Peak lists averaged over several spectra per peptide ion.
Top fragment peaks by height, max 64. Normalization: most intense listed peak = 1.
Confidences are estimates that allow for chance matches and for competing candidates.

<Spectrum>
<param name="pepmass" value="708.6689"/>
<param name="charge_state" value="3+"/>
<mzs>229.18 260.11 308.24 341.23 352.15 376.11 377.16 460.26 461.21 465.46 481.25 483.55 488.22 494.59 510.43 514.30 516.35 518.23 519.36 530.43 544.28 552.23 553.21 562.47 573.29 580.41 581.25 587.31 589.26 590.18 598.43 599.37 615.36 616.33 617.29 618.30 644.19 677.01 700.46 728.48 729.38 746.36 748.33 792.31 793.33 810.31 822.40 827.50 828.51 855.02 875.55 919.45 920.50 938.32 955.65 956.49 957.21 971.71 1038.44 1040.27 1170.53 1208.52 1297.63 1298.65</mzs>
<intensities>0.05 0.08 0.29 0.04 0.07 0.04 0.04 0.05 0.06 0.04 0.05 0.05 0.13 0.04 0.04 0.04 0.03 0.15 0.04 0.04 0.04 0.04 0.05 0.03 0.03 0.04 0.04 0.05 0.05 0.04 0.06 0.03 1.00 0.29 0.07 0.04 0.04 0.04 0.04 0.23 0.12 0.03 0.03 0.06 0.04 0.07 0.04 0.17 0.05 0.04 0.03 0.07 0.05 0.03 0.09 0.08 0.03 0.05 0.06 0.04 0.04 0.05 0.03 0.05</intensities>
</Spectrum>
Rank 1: GFM[Oxidation]EVETPMMQVIPGGASAR
Probability: 0.99
PTMs: oxidation on M3; Formula: C90H146N24O29S3; Monoisotopic mass: 2122.9850 Da; Explained intensity: 59%; Backbone bonds with an ion: 11 of 19; Source protein: Lysine--tRNA ligase, heat inducible (lysU, P0A8N5); Protein's organism: Escherichia coli
Matched peaks: y7 = 615.36, y7^2 = 308.24, y7 iso1 = 616.33, y8 = 728.48, y9 = 827.50, y6 = 518.23, y8 iso1 = 729.38, y10 = 955.65, b3 = 352.15, b7 = 810.31, b9 = 1038.44, y5 = 461.21, b7-18 = 792.31, b4 = 481.25, y2-17 = 229.18, y9 iso1 = 828.51, y6 iso1 = 519.36, b5 = 580.41, y16^2 = 822.40, b7-18 iso1 = 793.33

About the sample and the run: Species: Escherichia coli. Fragment ions were generated by HCD. Fragment m/z values are accurate only to about 0.5.